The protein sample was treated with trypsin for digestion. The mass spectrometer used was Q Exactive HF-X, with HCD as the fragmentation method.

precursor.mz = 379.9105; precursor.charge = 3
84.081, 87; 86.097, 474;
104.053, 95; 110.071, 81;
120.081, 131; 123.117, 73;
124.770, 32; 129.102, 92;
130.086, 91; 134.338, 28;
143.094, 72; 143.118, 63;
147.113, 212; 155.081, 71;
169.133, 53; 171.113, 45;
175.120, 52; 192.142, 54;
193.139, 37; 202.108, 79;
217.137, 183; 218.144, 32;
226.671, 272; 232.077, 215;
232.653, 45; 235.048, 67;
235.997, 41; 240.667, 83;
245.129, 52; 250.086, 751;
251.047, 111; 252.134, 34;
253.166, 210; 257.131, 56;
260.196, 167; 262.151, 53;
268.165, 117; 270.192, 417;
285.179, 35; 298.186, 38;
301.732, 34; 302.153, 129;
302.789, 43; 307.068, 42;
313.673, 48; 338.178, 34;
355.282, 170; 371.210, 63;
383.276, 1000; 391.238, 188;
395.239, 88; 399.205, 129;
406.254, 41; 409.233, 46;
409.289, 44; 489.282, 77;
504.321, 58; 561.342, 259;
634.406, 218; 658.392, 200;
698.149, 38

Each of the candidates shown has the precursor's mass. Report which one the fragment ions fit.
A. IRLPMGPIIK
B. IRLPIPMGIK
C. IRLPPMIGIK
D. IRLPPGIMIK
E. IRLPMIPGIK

IRLPPGIMIK, labeled D. Matched b and y ion counts: 7 for A, 7 for B, 8 for C, 11 for D and 7 for E.

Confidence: 99%
What each peak is: K-NH3 immonium = 84.08, L/I immonium = 86.10, M immonium = 104.05, y1-H2O = 129.10, y1-NH3 = 130.09, int. GI-CO = 143.12, y1 = 147.11, int. PG = 155.08, int. GI = 171.11, b3++ = 192.14, int. IM-CO = 217.14, b4++ = 240.67, int. IM = 245.13, int. PPG = 252.13, b2-NH3 = 253.17, y2 = 260.20, int. PGI = 268.17, b2 = 270.19, int. GIM = 302.15, a3 = 355.28, b3 = 383.28, y3 = 391.24, int. PGIM = 399.21, y4 = 504.32, y5 = 561.34, b6 = 634.41, y6 = 658.39